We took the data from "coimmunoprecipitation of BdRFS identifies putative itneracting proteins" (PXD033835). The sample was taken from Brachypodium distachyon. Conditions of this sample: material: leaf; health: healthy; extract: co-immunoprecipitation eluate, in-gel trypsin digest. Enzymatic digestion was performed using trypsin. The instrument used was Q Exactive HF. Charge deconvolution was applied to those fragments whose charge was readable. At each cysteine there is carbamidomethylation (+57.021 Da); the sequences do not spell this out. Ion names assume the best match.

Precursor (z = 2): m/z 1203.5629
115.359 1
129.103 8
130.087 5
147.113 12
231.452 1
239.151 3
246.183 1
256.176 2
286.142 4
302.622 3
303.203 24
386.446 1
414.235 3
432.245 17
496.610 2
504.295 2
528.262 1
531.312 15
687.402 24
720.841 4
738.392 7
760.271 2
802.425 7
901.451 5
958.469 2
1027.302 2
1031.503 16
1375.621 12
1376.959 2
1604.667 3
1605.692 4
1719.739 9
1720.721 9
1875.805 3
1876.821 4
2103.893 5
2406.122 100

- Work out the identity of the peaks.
  y_1: 147.113
y_2: 246.183
y_3: 303.203
y_4: 432.245
y_5: 531.312
y_7: 687.402
y_8: 802.425
y_11: 1031.503
b_2: 256.176
b_4: 504.295
b_6: 738.392
b_7: 901.451
b_8: 958.469
b_13: 1375.621
b_16: 1604.667
b_17: 1719.739
b_19: 1875.805
b_21: 2103.893
y_1-H2O: 129.103
y_1-NH3: 130.087
y_4-H2O: 414.235
b_2-NH3: 239.151
prec: 2406.122
internal VEG: 286.142
b_19 13C: 1876.821

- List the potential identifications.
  {"VRFTAYYGGTGSDGGDDGVVEGVK": 0.99}

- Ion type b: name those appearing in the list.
  b2, b4, b6, b7, b8, b13, b16, b17, b19 and b21.

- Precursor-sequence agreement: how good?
  Theoretical m/z = 1203.5640, thus error = -0.9 ppm.